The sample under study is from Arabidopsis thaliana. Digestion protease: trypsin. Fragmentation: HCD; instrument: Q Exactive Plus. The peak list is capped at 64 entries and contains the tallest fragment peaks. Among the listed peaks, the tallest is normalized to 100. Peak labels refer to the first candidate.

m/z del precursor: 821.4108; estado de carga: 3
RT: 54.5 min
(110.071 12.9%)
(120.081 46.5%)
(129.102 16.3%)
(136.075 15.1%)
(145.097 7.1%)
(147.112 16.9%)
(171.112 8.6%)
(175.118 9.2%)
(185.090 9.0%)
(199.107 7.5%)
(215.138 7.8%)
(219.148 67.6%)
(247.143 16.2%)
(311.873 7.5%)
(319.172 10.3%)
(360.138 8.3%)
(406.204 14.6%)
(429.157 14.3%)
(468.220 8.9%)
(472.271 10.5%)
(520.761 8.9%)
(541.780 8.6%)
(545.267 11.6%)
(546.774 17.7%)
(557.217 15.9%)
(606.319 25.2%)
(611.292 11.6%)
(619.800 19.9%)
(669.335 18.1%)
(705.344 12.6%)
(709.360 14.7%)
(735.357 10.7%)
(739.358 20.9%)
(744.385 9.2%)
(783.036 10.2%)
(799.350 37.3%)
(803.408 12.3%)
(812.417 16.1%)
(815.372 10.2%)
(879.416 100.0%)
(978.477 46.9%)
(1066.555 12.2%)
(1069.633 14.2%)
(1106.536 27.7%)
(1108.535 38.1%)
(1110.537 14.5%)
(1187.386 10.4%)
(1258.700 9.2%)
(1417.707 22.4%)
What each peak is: {"y1 +R": 175.12, "y3 +GS": 319.17, "y4 +S": 406.20, "y6 +TV": 606.32, "y7 +E": 735.36, "y9 +GS": 879.42, "y10 +V": 978.48, "y11 +Q": 1106.54, "y14 +PTI": 1417.71, "y14^2": 709.36, "y20^2": 1108.54, "y20^3": 739.36, "b2 +FV": 247.14, "y11-NH3^2": 545.27, "b14-NH3^2": 812.42, "a2": 219.15, "internal PT-CO": 171.11, "internal PS": 185.09, "internal PT": 199.11, "internal TI": 215.14, "internal PSED": 429.16, "internal PSEDQ": 557.22, "internal PSEDQK[GG]": 799.35, "imm. F": 120.08}
Proposed sequence: FVPSEDQK[GG]PTIQVGSETVSGSR
Confidence in the match: probable, 90%
Mass error: +0.8 ppm; Intensity explained: 66%